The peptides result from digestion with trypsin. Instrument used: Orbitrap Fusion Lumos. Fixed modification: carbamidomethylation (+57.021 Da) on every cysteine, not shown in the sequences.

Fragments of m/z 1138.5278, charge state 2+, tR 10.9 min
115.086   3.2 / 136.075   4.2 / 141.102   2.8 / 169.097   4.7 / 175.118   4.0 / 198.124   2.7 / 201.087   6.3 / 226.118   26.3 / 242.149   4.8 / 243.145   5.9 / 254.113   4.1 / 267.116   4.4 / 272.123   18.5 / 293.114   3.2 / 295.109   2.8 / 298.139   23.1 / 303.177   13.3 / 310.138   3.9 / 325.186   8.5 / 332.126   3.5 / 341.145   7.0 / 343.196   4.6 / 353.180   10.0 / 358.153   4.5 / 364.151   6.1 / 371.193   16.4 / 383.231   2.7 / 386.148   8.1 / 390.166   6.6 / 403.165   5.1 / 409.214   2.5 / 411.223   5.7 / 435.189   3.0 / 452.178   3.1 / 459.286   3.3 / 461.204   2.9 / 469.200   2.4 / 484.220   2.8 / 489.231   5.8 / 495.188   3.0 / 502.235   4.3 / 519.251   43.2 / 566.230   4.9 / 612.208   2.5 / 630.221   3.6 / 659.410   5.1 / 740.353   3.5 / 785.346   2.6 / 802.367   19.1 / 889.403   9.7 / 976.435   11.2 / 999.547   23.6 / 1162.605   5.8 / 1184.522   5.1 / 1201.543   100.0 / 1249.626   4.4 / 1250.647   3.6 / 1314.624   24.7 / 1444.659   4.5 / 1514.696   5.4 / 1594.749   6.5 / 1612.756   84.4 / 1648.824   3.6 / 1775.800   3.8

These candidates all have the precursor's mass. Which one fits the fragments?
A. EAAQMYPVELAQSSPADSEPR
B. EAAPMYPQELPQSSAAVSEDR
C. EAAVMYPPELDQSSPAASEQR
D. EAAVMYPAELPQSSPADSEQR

EAAVMYPAELPQSSPADSEQR, listed as D. Series b and y, matched ions: 3 for A, 3 for B, 8 for C and 13 for D.

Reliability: 0.99
Peaks accounted for: 1201.543: y11, 519.251: y4, 226.118: int. PQ, 1314.624: y12, 298.139: int. PAE, 802.367: y7, 272.123: b3, 371.193: b4, 303.177: y2, 976.435: y9, 353.180: b4-H2O, 889.403: y8, 201.087: b2, 411.223: int. PAEL, 1514.696: y14, 1184.522: y11-NH3, 242.149: int. AAV, 169.097: int. PA, 343.196: a4, 267.116: int. MY-CO, 502.235: b5, 136.075: imm(Y), 254.113: b3-H2O, 175.118: y1, 461.204: int. YPAE, 141.102: int. PA-CO, 484.220: b5-H2O, 295.109: int. MY, 198.124: int. PQ-CO, 785.346: y7-NH3